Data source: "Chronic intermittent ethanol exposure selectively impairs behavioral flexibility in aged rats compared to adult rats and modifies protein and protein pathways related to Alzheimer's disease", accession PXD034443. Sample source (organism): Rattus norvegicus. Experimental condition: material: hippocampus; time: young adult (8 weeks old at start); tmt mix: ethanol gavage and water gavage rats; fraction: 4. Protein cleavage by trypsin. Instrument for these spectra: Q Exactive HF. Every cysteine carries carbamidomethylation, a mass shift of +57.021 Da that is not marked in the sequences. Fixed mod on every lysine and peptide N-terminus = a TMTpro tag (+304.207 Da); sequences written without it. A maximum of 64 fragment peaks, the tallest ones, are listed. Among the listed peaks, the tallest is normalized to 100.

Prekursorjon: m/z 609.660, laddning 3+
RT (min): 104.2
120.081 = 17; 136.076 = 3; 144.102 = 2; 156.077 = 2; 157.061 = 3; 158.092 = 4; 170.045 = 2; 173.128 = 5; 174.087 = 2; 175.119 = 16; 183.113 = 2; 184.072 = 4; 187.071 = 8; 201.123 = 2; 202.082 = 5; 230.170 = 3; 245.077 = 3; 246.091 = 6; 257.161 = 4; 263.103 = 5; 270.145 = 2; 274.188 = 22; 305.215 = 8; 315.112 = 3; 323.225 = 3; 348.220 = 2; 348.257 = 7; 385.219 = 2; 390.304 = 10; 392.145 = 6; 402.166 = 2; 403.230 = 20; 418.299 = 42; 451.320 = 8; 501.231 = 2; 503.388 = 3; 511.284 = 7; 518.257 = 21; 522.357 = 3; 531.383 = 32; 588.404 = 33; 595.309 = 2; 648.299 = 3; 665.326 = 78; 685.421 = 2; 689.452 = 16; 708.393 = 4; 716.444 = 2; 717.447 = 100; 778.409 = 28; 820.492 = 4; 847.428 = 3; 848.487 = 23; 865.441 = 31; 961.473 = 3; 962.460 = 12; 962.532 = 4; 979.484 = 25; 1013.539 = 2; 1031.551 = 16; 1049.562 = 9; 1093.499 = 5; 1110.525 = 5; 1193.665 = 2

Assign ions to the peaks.
120.08 -> immonium F, 158.09 -> y1-NH3, 173.13 -> internal-SL-CO, 174.09 -> internal-NS-CO, 175.12 -> y1, 183.11 -> internal-SL-H2O, 184.07 -> internal-NS-H2O, 187.07 -> internal-GE, 201.12 -> internal-SL, 202.08 -> internal-NS, 245.08 -> internal-DE, 246.09 -> internal-MN, 257.16 -> y2-NH3, 263.10 -> internal-FD, 274.19 -> y2, 305.22 -> cleaved tag, 385.22 -> y3-H2O, 390.30 -> a1, 392.15 -> internal-FDE, 403.23 -> y3, 418.30 -> b1, 501.23 -> y4-NH3, 503.39 -> a2, 518.26 -> y4, 531.38 -> b2, 588.40 -> b3, 648.30 -> y5-NH3, 665.33 -> y5, 689.45 -> a4, 717.45 -> b4, 778.41 -> y6, 820.49 -> a5, 847.43 -> y7-H2O, 848.49 -> b5, 865.44 -> y7, 961.47 -> y8-H2O, 962.46 -> y8-NH3, 962.53 -> b6, 979.48 -> y8, 1031.55 -> b7-H2O, 1049.56 -> b7, 1093.50 -> y9-NH3, 1110.53 -> y9

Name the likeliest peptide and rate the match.
LIGEMNSLFDEVR (prob. 0.99)

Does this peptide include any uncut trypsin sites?
No site was missed.